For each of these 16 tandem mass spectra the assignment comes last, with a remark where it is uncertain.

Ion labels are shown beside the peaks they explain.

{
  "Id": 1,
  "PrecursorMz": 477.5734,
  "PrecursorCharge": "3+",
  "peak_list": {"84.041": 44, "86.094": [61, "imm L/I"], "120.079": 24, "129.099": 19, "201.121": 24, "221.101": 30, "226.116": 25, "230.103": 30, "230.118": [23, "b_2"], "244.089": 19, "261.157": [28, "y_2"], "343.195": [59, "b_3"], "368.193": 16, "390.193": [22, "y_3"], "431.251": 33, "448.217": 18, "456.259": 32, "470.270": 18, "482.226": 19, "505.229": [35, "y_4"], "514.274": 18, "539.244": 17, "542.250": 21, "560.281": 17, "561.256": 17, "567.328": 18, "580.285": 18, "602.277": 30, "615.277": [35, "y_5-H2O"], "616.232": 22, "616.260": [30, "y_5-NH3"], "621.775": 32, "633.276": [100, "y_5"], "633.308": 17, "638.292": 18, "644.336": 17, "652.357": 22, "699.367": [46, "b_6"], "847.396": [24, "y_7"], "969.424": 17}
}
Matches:
1. TQLLQDVQDENK, 0.99
Mods: none; Source protein: Kinectin (KTN1, Q86UP2); Location: 960-971; Species: Homo sapiens; Order not fixed by the main ion series: T1-Q2, L4-Q5, N11-K12

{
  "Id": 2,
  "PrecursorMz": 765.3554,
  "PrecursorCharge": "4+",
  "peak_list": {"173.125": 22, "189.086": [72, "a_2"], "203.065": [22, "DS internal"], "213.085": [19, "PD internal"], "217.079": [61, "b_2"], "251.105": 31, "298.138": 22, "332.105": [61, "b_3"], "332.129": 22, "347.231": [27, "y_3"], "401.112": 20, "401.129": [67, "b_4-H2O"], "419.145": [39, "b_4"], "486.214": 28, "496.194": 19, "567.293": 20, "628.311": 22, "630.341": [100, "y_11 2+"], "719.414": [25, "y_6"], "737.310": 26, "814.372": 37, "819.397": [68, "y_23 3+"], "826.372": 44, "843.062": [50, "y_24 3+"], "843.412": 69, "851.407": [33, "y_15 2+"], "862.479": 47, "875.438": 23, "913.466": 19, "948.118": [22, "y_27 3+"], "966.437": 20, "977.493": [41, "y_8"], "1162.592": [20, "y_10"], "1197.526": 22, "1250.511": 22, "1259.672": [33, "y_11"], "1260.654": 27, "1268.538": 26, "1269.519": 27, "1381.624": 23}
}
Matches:
1. SEDSIAGSGVEHSTPDTEPGKEESWVSIK, 0.90
Mods: none; Source protein: A-kinase anchor protein 12 (AKAP12, Q02952); Location: 780-808; Species: Homo sapiens; Order not fixed by the main ion series: S1-E2, G7-T14, P15-E18, G20-K21, S24-V26, S27-K29

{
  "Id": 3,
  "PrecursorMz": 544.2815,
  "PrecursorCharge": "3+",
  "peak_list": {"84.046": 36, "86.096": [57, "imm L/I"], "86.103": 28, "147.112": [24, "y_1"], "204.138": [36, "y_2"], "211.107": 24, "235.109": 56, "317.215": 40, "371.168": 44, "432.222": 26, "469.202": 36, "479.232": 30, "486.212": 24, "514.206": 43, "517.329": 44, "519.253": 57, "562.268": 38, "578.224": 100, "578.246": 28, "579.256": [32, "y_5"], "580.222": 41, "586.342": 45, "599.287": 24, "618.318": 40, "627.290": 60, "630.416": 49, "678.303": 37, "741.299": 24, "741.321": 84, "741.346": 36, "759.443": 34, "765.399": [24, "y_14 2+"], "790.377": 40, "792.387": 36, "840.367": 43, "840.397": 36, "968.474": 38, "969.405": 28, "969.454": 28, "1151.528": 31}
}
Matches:
1. TGIIPETQIVTC[Carbamidomethyl]NGK, 0.70

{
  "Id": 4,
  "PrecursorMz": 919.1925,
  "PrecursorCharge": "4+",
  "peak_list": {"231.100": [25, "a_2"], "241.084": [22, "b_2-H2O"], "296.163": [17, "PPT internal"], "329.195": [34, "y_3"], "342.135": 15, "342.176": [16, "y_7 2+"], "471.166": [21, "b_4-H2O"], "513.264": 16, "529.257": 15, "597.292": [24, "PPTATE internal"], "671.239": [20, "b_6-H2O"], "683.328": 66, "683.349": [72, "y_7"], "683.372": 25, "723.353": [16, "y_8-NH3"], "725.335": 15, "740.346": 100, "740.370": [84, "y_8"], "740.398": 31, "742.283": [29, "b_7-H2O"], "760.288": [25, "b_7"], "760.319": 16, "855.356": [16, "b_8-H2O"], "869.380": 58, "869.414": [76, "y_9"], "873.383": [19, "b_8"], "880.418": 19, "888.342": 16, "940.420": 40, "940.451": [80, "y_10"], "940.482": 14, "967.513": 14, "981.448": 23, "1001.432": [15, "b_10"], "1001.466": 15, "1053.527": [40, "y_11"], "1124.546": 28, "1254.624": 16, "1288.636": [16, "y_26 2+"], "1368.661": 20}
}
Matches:
1. EEETEAAIGAPPTATEGPETKPVLMALAEGPGAEGPR, 0.90
Mods: none; Source protein: Transcription intermediary factor 1-beta (TRIM28, Q13263); Location: 555-591; Species: Homo sapiens; Order not fixed by the main ion series: E1-A7, G9-A10, P12-A26, P31-E34, G35-R37

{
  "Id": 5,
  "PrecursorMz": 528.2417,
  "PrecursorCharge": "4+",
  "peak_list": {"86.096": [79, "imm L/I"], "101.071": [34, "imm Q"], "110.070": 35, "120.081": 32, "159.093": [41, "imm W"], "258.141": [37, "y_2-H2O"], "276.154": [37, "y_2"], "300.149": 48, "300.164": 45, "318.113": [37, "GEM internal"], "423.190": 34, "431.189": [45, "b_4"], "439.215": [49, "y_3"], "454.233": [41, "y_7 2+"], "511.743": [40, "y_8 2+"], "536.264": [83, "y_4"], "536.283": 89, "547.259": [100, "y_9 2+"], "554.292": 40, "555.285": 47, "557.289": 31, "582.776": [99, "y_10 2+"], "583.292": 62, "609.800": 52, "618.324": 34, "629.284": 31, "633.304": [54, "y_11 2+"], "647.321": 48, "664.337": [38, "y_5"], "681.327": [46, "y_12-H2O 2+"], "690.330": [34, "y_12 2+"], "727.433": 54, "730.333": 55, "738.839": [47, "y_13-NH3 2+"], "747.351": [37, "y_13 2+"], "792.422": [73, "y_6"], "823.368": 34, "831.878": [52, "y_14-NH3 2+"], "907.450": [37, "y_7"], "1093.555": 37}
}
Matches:
1. LGEMWNNTAADDKQPYEK, 0.99
Mods: none; Source protein: High mobility group protein B1 (HMGB1, P09429); Location: 129-146; Species: Homo sapiens; Order not fixed by the main ion series: L1-M4, E17-K18

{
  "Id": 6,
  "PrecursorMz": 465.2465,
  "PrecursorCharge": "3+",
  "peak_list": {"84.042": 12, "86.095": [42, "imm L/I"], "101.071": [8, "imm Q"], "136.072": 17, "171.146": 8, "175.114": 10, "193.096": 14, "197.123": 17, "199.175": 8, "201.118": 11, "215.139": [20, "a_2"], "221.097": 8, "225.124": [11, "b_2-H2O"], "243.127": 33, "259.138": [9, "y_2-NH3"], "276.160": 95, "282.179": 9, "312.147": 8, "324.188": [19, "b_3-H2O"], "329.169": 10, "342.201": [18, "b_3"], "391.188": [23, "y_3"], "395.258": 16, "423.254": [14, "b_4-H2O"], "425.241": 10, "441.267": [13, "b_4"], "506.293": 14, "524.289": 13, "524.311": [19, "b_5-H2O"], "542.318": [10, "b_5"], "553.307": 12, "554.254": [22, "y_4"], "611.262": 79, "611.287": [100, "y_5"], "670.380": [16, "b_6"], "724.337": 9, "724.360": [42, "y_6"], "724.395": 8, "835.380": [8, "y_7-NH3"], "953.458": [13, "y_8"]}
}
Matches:
1. ELVVTQLGYDTR, 0.99
Mods: none; Source protein: ATP-dependent 6-phosphofructokinase, platelet type (PFKP, Q01813); Location: 290-301; Species: Homo sapiens; Order not fixed by the main ion series: E1-V3, D10-R12

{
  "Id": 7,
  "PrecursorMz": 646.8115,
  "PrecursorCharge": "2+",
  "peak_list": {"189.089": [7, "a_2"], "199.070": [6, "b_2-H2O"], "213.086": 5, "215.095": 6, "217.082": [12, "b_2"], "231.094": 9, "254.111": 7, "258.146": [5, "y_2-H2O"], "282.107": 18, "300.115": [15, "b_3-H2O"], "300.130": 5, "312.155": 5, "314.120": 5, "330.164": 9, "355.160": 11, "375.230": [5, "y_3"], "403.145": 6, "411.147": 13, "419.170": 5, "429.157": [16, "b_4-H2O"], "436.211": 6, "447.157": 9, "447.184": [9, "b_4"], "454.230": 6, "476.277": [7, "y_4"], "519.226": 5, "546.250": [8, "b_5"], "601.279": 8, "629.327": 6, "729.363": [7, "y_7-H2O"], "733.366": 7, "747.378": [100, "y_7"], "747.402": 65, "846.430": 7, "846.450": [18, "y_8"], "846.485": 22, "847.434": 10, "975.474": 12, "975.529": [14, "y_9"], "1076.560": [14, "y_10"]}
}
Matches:
1. DTTEVPSSTVEK, 0.90
Mods: none; Source protein: Transcription intermediary factor 1-alpha (TRIM24, O15164); Location: 147-158; Species: Homo sapiens; Order not fixed by the main ion series: D1-T2, P6-S8, V10-K12

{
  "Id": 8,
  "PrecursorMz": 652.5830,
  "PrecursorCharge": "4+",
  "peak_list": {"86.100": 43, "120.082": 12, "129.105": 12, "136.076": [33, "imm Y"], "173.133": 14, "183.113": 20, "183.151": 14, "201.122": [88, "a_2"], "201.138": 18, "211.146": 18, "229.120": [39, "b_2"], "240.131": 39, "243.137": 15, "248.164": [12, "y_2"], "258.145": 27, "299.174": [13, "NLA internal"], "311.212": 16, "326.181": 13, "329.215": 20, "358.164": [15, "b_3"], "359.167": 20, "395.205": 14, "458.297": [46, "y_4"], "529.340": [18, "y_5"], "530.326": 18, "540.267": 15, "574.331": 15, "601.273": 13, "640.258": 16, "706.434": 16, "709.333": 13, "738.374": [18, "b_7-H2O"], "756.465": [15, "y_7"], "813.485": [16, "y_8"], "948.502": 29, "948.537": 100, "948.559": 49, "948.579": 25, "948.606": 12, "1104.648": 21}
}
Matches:
1. DIEVLEGKPIYVDC[Carbamidomethyl]YGNLAPLTK, 0.90
Mods: carbamidomethylation on C14; Source protein: Ankyrin-3 (ANK3, Q12955); Location: 1356-1378; Species: Homo sapiens; Order not fixed by the main ion series: D1-I2, V4-Y15, N17-L18, P20-L21, T22-K23

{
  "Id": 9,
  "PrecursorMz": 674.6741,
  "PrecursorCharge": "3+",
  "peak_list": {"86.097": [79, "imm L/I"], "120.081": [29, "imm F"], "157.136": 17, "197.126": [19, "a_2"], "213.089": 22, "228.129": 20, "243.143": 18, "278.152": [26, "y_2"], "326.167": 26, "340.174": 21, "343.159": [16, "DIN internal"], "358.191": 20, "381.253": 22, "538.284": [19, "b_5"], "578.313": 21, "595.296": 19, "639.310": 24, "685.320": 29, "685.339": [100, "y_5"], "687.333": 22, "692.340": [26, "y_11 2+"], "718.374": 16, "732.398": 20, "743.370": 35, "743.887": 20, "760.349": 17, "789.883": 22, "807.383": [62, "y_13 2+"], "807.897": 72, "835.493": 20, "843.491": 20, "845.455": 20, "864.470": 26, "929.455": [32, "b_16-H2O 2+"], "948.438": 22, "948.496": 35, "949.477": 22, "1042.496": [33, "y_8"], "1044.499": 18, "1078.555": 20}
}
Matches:
1. [Gln->pyro-Glu]-QLALETIDINKDPYFMK, 0.90
Mods: cyclisation to pyroglutamate on the N-terminus; Source protein: Splicing factor 3A subunit 2 (SF3A2, Q15428); Location: 32-48; Species: Homo sapiens; Order not fixed by the main ion series: Q1-L4, I7-I9, N10-D12, P13-F15, M16-K17

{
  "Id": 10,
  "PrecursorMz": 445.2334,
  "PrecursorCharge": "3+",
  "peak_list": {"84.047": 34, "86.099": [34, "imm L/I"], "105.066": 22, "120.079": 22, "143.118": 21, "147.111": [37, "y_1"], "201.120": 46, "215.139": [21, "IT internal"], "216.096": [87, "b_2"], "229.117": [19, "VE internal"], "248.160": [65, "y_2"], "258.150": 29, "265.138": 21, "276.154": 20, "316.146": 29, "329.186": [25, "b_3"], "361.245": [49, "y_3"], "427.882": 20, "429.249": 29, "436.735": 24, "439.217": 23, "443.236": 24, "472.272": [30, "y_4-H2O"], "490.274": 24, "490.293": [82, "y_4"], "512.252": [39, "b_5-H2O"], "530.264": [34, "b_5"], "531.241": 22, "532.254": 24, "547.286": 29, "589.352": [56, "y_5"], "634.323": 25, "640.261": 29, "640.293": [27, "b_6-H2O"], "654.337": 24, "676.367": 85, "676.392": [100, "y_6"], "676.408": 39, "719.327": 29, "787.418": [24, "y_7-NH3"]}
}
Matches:
1. SQLNSQSVEITK, 0.99
Mods: none; Source protein: General vesicular transport factor p115 (USO1, O60763); Location: 799-810; Species: Homo sapiens; Order not fixed by the main ion series: S1-Q2, N4-S5

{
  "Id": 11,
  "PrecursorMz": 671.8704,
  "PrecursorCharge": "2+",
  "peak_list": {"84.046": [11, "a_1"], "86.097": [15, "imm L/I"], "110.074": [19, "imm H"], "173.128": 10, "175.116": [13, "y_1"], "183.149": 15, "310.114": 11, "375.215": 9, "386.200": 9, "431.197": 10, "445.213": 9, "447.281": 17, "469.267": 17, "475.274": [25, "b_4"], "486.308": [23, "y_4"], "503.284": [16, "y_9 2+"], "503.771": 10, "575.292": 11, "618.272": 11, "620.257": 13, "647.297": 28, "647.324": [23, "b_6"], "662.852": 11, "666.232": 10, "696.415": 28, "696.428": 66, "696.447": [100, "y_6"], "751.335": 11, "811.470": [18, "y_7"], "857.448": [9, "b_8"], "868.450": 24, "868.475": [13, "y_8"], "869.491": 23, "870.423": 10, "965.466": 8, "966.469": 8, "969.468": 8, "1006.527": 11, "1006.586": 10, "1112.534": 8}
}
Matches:
1. [Gln->pyro-Glu]-QILHGDPLPLTR, 0.99
Mods: cyclisation to pyroglutamate on the N-terminus; Source protein: WD repeat and HMG-box DNA-binding protein 1 (WDHD1, O75717); Location: 612-623; Species: Homo sapiens; Order not fixed by the main ion series: Q1-L3, P7-L8, P9-T11

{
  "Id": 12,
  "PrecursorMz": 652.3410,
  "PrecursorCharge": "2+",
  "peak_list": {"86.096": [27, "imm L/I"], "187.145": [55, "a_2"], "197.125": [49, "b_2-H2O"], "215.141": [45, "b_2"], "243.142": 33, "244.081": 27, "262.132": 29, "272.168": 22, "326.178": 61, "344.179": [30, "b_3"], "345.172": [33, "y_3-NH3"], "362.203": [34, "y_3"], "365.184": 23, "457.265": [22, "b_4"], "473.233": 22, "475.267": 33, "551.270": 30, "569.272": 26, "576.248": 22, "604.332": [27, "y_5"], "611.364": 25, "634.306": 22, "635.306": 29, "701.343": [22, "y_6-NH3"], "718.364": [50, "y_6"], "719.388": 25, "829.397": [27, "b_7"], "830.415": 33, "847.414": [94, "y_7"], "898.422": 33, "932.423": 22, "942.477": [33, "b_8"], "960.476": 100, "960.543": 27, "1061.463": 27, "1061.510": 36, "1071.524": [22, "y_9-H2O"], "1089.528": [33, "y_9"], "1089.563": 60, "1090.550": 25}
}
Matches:
1. LTELENELNTK, 0.99
Mods: none; Source protein: Afadin (AFDN, P55196); Location: 1814-1824; Species: Homo sapiens; Order not fixed by the main ion series: L1-T2, N9-K11

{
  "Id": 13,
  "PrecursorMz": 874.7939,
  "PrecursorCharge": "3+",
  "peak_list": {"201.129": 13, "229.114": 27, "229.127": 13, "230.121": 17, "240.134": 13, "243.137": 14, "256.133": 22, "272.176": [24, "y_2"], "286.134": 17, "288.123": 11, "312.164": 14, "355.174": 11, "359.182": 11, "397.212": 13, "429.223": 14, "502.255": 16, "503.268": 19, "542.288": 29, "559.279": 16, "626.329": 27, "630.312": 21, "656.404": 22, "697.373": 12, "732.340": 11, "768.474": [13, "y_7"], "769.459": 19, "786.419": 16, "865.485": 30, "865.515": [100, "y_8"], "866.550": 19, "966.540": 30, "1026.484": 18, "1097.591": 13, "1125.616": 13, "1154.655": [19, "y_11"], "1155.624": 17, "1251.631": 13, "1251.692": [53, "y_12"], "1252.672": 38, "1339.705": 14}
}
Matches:
1. VEVPGTFVGPSTLSPGMTPLLAAQPR, 0.60

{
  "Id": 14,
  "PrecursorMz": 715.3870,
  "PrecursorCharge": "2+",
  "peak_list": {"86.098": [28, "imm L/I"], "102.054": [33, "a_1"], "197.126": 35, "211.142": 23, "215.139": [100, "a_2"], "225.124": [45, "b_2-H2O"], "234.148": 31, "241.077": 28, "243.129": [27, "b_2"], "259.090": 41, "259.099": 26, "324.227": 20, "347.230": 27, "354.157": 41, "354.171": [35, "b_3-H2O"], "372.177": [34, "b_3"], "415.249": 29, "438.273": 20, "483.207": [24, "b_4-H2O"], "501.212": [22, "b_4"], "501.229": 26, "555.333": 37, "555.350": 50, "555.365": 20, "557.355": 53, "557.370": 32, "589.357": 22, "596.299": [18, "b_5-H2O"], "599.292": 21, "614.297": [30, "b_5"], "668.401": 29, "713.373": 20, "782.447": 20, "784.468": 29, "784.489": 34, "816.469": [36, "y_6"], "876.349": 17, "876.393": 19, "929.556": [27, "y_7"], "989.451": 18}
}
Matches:
1. EIEELQKQKER, 0.90
Mods: none; Source protein: Fos-related antigen 1 (FOSL1, P15407); Location: 150-160; Species: Homo sapiens; Order not fixed by the main ion series: E1-I2, Q6-R11

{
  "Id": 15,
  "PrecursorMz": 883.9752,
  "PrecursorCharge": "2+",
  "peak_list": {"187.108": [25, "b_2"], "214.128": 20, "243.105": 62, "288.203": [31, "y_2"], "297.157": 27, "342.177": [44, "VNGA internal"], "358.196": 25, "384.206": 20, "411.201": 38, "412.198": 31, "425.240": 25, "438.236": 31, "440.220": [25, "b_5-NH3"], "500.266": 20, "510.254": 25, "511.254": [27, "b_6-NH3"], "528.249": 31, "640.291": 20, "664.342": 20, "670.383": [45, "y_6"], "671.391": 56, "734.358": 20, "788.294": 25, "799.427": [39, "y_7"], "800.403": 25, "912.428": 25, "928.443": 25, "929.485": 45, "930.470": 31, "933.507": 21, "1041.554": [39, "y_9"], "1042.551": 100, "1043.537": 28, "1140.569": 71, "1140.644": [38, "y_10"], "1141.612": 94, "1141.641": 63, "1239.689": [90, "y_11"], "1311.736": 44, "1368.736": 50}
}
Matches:
1. VSVNGAVVLEEPVGELR, 0.90
Mods: none; Source protein: Phosphoribosylformylglycinamidine synthase (PFAS, O15067); Location: 992-1008; Species: Homo sapiens; Order not fixed by the main ion series: V1-S2, V3-A6, L9-E10, P12-E15, L16-R17

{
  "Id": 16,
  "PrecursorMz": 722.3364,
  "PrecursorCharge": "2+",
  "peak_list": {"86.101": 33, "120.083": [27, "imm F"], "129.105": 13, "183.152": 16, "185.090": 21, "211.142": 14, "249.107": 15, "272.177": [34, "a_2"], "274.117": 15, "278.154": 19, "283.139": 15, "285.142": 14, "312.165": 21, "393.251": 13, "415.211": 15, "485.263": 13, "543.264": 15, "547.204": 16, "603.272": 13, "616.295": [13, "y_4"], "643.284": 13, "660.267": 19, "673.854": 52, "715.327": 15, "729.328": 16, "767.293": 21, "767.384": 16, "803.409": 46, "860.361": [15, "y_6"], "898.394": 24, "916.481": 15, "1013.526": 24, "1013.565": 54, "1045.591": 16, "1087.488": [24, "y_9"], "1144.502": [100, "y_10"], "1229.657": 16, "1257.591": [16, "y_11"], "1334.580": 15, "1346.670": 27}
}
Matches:
1. WLGGAVEDYFMR, 0.90
Mods: none; Source protein: Pre-rRNA-processing protein TSR2 homolog (TSR2, Q969E8); Location: 45-56; Species: Homo sapiens; Order not fixed by the main ion series: G4-V6, E7-D8, Y9-R12

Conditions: The sample material stems from Homo sapiens. Digestion enzyme: trypsin. Acquisition instrument: TripleTOF 5600.